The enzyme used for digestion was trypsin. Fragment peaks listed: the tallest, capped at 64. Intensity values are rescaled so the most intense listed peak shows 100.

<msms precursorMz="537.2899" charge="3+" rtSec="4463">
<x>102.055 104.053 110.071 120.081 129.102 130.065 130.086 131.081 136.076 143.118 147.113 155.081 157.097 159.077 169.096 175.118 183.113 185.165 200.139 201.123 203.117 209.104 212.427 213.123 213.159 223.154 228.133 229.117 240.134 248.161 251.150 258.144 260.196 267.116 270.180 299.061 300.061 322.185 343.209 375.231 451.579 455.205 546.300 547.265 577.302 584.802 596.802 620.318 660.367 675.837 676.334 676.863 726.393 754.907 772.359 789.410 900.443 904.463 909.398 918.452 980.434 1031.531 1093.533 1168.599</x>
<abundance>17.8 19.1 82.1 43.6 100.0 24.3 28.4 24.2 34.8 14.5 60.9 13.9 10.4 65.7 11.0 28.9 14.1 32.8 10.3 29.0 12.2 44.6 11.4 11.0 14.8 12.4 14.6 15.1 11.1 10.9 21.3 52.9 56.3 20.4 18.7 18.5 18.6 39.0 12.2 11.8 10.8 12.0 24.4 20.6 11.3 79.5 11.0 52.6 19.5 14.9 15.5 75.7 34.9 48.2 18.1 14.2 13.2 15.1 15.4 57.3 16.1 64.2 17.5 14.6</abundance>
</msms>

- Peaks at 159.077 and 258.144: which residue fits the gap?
  With a residue mass of 99.068, valine (V) matches the gap of 99.067.

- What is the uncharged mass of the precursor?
  Neutral mass = 3 × (m/z − 1.00728) = 1608.848 Da.

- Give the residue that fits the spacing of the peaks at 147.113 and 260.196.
  It works out to 113.083, which fits leucine or isoleucine (L/I) (residue mass 113.084).

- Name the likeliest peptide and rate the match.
  1. TGVLAHLEEERDLK (99%)

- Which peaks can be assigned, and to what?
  {"102.055": "imm. E", "110.071": "imm. H", "129.102": "y1-H2O", "130.086": "y1-NH3", "131.081": "a2", "147.113": "y1", "157.097": "internal-GV", "159.077": "b2", "185.165": "internal-VL-CO", "201.123": "internal-DL-CO", "209.104": "internal-AH", "213.159": "internal-VL", "223.154": "internal-HL-CO", "229.117": "internal-DL", "240.134": "b3-H2O", "251.150": "internal-HL", "258.144": "b3", "260.196": "y2", "270.180": "internal-GVL", "322.185": "internal-LAH", "451.579": "y11^3", "584.802": "y9^2", "620.318": "y10^2", "660.367": "y5", "675.837": "b12^2", "676.334": "b12^2 iso1", "676.863": "y11^2", "726.393": "y12^2", "754.907": "y13^2", "789.410": "y6", "900.443": "y7-H2O", "918.452": "y7", "1031.531": "y8", "1168.599": "y9"}